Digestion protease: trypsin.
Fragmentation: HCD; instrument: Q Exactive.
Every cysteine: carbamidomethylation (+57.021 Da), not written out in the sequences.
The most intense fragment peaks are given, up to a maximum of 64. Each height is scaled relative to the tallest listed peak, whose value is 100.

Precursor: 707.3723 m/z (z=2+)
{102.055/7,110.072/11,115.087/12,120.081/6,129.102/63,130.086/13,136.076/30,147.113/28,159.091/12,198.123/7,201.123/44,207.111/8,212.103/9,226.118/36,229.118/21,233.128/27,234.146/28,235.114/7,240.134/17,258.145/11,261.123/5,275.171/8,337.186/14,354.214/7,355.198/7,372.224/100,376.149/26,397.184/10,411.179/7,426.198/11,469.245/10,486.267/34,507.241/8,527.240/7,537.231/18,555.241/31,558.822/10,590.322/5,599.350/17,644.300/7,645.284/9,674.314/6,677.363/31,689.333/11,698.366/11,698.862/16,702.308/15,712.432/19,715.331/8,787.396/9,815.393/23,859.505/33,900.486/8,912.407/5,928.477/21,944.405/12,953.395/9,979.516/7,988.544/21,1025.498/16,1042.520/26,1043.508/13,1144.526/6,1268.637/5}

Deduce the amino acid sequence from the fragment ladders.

The neutral mass of the precursor (m/z 707.3723, 2+) is 1412.730 Da.

y ladder from the C-terminus, baseline water + proton = 19.018:
y1 147.113: +128.095 = K
y2 275.171: +128.058 = Q
y3 372.224: +97.053 = P
y4 486.267: +114.043 = N
y5 599.350: +113.083 = L/I
y6 712.432: +113.082 = L/I
y7 859.505: +147.073 = F
y8 988.544: +129.039 = E
Remaining mass between the last y ion and MH+: 425.19 = residues left unassigned

The b ions, taken from the N-terminus, build up from a proton (1.007):
b(n) 426.198: +425.191 = residues left unassigned
b(n) 555.241: +129.043 = E
b(n) 702.308: +147.067 = F
b(n) 815.393: +113.085 = L/I
b(n) 928.477: +113.084 = L/I
b(n) 1042.520: +114.043 = N
(MH+ - H2O) less the final b ion: 353.21 = residues left unassigned

Reading, N- to C-terminus: <425.191>EFLLNPQK (unresolved stretches are given as masses). Each L may be isoleucine.

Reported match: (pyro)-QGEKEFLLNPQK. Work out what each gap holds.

(pyro)-QGEK accounts for the 425.191 gap (calc. 425.191).
The peptide's calculated mass is 1412.730 Da.

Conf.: very strong
Peak identities:
147.113: y1+
275.171: y2+
372.224: y3+
486.267: y4+
599.350: y5+
712.432: y6+
859.505: y7+
988.544: y8+
558.822: y9++
426.198: b4+
555.241: b5+
702.308: b6+
815.393: b7+
928.477: b8+
1042.520: b9+
129.102: y1-H2O+
130.086: y1-NH3+
258.145: y2-NH3+
354.214: y3-H2O+
355.198: y3-NH3+
537.231: b5-H2O+
1025.498: b9-NH3+
674.314: a6+
787.396: a7+
900.486: a8+
698.366: prec-H2O++
698.862: prec-NH3++
198.123: int PQ-CO
212.103: int NP
226.118: int PQ
102.055: immonium E
120.081: immonium F
Likely also present: VEPYDPNPHYSFAYTVNDAHTGDSK (4+, m/z 706.82): b2+ 229.118, y2+ 234.146, y5+ 507.241, y6+ 644.300, b8+ 912.407, y9+ 944.405, y11+ 1144.526